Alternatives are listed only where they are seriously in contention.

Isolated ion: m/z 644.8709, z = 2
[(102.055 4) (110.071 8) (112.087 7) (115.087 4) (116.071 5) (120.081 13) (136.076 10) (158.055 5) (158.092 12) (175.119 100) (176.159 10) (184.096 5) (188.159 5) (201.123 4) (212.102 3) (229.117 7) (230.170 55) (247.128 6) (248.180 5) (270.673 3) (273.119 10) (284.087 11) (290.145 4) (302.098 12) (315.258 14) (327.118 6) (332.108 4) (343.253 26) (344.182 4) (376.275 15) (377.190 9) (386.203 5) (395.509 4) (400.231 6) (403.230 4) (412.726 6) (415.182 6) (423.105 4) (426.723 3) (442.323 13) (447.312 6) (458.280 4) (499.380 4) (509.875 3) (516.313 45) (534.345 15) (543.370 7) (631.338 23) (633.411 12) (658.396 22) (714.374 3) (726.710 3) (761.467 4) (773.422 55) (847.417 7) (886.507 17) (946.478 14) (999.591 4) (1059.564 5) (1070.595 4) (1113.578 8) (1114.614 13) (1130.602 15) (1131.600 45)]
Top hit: (tmt)-LVTDDILDR [99%]
Modified residues: a TMT 6/10/11-plex tag on the N-terminus; Chemical formula: C53[13C]4H98N13[15N]O19; Error: +2.7 ppm; Backbone bonds with an ion: 8 of 8; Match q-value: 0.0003; From protein: Uncharacterized protein (NEMVEDRAFT_v1g89162, A7RPT0)
Fragment annotation: 175.119 = y1, 230.170 = cleaved tag, 773.422 = b5, 516.313 = y4, 343.253 = b1, 631.338 = y5, 658.396 = b4, 886.507 = b6, 315.258 = a1, 946.478 = y8, 442.323 = b2, 1114.614 = b8, 158.092 = y1-17, 273.119 = y2-17, 847.417 = y7, 112.087 = Imm-R-17, 229.117 = int(DI), 543.370 = b3, 386.203 = y3-17, 403.230 = y3, 999.591 = b7, 201.123 = int(VT), 332.108 = int(TDD), 290.145 = y2

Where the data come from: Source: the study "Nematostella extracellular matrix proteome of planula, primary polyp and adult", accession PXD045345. The origin of the sample is Nematostella vectensis. Recorded for this sample: material: decellularized mesoglea (extracellular matrix). Peptides were produced with trypsin as the protease. The experiment used Q Exactive as its mass spectrometer.